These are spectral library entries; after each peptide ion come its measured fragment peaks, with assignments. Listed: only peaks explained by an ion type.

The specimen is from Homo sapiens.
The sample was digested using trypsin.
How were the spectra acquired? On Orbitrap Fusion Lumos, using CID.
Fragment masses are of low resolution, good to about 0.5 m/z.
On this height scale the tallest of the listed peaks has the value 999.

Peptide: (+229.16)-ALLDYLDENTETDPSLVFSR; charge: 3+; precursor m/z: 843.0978
MZ=409.2|INT=378 <y3>
MZ=410.2|INT=86 <y3 isotope>
MZ=508.3|INT=246 <y4>
MZ=642.4|INT=64 <b4>
MZ=680.4|INT=250 <b10-H2O 2+>
MZ=689.4|INT=455 <b10 2+>
MZ=745.0|INT=517 <b11-H2O 2+>
MZ=754.0|INT=135 <b11 2+>
MZ=804.6|INT=303 <b12 2+>
MZ=805.5|INT=687 <y7 or b5>
MZ=853.1|INT=270 <b13-H2O 2+ or y15-H2O 2+>
MZ=910.7|INT=50 <b14 2+>
MZ=918.6|INT=255 <b6>
MZ=919.4|INT=44 <b6 isotope>
MZ=920.4|INT=228 <y8>
MZ=921.5|INT=54 <y8 isotope>
MZ=945.0|INT=58 <b15-H2O 2+>
MZ=954.2|INT=68 <b15 2+>
MZ=1010.5|INT=91 <b16 2+>
MZ=1021.6|INT=357 <y9>
MZ=1022.6|INT=100 <y9 isotope>
MZ=1033.6|INT=127 <b7>
MZ=1051.2|INT=279 <b17-H2O 2+>
MZ=1060.2|INT=999 <b17 2+>
MZ=1124.8|INT=103 <b18-H2O 2+>
MZ=1133.7|INT=139 <b18 2+>
MZ=1150.6|INT=64 <y10>
MZ=1151.8|INT=54 <y10 isotope>
MZ=1162.7|INT=228 <b8>
MZ=1163.7|INT=59 <b8 isotope>
MZ=1251.8|INT=39 <y11>
MZ=1276.7|INT=107 <b9>
MZ=1277.7|INT=39 <b9 isotope>
MZ=1348.7|INT=39 <y12-NH3>
MZ=1722.9|INT=98 <y15 or b13>
How sure: 0.99

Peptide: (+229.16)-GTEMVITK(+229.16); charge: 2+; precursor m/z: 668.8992
MZ=287.2|INT=77 <b1>
MZ=360.3|INT=73 <a2>
MZ=376.3|INT=364 <y1>
MZ=388.1|INT=80 <b2>
MZ=477.3|INT=533 <y2>
MZ=489.3|INT=104 <a3>
MZ=517.2|INT=471 <b3>
MZ=518.1|INT=111 <b3 isotope>
MZ=590.4|INT=626 <y3>
MZ=591.3|INT=155 <y3 isotope>
MZ=648.4|INT=543 <b4>
MZ=649.3|INT=180 <b4 isotope>
MZ=659.9|INT=999 <p-H2O 2+>
MZ=689.4|INT=280 <y4>
MZ=690.3|INT=74 <y4 isotope>
MZ=747.4|INT=616 <b5>
MZ=820.5|INT=549 <y5>
MZ=860.5|INT=492 <b6>
MZ=861.5|INT=83 <b6 isotope>
MZ=949.5|INT=72 <y6>
MZ=961.5|INT=199 <b7>
MZ=1050.6|INT=153 <y7>
How sure: 0.99